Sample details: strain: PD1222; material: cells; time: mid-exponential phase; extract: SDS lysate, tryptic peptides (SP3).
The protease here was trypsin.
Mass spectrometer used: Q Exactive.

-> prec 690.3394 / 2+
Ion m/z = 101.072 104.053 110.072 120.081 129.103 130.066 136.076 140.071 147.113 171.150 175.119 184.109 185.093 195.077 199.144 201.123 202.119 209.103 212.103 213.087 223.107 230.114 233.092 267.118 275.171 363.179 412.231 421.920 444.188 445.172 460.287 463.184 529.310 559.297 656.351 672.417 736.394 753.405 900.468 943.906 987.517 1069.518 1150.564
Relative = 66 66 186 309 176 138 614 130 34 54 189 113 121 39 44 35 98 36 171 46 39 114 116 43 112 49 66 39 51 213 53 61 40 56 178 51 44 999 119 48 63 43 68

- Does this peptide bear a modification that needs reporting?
  No modifications to list.

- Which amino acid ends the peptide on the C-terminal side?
  Lysine [K].

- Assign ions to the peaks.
  - 753.405: y7
- 136.076: imm. Y
- 120.081: imm. F
- 110.072: imm. H
- 656.351: y6
- 129.103: y1-H2O
- 212.103: b2-H2O
- 900.468: y8
- 230.114: b2
- 275.171: y3
- 202.119: a2
- 1150.564: y10
- 412.231: y4
- 101.072: a1
- 463.184: b4-NH3
- 559.297: y5
- 213.087: b2-NH3
- 201.123: y2-NH3
- 147.113: y1

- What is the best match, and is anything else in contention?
  QTYSFPPFHGAK
How sure: secure

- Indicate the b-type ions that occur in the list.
  b2.

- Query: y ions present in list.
  y1, y3, y4, y5, y6, y7, y8 and y10.

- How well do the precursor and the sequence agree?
  That is an error of -2.0 ppm, since the calculated m/z is 690.3408.

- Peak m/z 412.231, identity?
  m/z 412.231 is labelled y4, which refers to the last 4 residues (HGAK), charge 1+.